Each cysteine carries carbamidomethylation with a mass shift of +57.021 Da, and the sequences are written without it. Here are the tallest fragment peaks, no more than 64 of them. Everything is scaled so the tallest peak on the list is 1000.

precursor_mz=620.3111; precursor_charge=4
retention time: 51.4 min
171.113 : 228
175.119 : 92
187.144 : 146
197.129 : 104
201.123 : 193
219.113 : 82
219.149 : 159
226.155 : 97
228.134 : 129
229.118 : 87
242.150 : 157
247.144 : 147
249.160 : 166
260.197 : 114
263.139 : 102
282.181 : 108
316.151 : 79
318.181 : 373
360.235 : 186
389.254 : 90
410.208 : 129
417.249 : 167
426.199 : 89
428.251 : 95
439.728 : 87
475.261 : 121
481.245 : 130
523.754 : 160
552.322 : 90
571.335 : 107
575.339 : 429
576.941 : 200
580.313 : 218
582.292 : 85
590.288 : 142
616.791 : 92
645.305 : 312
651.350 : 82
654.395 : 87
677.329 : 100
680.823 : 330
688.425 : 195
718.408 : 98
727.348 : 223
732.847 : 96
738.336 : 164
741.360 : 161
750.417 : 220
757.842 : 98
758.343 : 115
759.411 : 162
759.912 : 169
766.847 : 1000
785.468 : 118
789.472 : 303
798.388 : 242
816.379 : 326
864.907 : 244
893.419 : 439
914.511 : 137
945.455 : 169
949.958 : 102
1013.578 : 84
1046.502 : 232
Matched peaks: 360.235 [y3 +GRK] | 475.261 [y4 +N(deam)] | 590.288 [y5 +D] | 727.348 [y6 +H] | 798.388 [y7 +A] | 945.455 [y8 +F] | 1046.502 [y9 +T] | 523.754 [y9^2] | 616.791 [y10^2 +W] | 645.305 [y11^2 +G] | 680.823 [y12^2 +A] | 738.336 [y13^2 +D] | 766.847 [y14^2 +G] | 816.379 [y15^2 +V] | 864.907 [y16^2 +P] | 576.941 [y16^3] | 893.419 [y17^2 +G] | 949.958 [y18^2 +I] | 171.113 [b2 +VA] | 318.181 [b3 +F] | 417.249 [b4 +V] | 580.313 [b5 +Y] | 750.417 [b7 +IG] | 757.842 [y14-18^2] | 389.254 [a4] | 552.322 [a5] | 197.129 [internal PV] | 219.113 [internal AF] | 219.149 [internal FV-28] | 247.144 [internal FV] | 263.139 [internal VY] | 410.208 [internal FVY] | 481.245 [internal AFVY] | 758.343 [y14-18^2 13C]
Best match: VAFVYIGPVGDAGWTFAHDN(deam)GRK
Confidence: 0.99
Modified residues: deamidation on N20
Calculated monoisotopic mass: 2477.2128 Da
Precursor mass error: +1.0 ppm
Cleavages seen: 19 of 22
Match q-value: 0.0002
From protein: ABC-type transporter, periplasmic component (H16_A0935, Q0KD40)
Neutral mass: 2477.215 Da

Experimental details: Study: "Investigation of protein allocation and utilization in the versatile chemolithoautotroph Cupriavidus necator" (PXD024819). Material from Cupriavidus necator H16 was analysed. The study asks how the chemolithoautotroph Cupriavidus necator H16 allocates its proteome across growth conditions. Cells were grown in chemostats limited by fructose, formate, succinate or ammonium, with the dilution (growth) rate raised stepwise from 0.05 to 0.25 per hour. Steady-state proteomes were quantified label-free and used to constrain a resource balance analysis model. The sample: strain: H16 (DSM 428); genome: GCA_000009285.2; material: whole cells; setting: chemostat steady state; medium: minimal medium, ammonium limitation (fructose carbon source); dilution rate: 0.20 per hour. Enzymatic digestion was performed using trypsin. The fragmentation method was HCD, and the measurements were made on Q Exactive HF.